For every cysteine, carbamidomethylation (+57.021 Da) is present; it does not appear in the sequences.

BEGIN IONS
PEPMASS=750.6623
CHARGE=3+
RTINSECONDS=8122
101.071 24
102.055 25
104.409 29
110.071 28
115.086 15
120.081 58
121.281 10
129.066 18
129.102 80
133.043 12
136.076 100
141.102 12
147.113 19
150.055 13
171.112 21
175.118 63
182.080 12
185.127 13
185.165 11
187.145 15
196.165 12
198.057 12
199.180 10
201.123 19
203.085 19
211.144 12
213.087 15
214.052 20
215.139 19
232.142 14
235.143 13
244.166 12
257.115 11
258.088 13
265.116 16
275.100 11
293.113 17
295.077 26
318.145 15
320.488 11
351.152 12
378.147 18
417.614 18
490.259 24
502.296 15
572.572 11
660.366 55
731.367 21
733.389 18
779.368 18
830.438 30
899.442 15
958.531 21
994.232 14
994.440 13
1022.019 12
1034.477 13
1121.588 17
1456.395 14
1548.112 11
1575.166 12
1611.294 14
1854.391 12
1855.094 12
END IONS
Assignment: M[Oxidation]M[Oxidation]FATPCEEYKVNDVVER
Match confidence: 90%
Mods: oxidation on M1 and oxidation on M2
Formula: C95H148N24O33S3
Monoisotopic mass: 2248.9803 Da
Matched intensity: 31%
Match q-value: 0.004
From protein: Citrate synthase (gltA, A0A0H3LSD2)
Residues: 205-222
Order not fixed by the main ion series: F3-E9, N13-D14, V15-E17
Fragment assignments: Imm-E = 102.055, Imm-F = 120.081, Imm-C(cam) = 133.043, Imm-Y = 136.076, y1 = 175.118, b2 = 295.077, b3-CH4SO = 378.147, y4 = 502.296, y6 = 731.367, y7 = 830.438, y8 = 958.531, y9 = 1121.588

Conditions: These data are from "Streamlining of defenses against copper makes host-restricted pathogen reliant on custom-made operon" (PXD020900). organism=Bordetella bronchiseptica. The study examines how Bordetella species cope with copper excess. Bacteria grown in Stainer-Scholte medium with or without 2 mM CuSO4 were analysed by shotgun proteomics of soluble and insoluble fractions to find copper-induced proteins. The sample: material: cells; medium: Stainer-Scholte medium. Digestion of the proteins employed trypsin. Spectra from Q Exactive.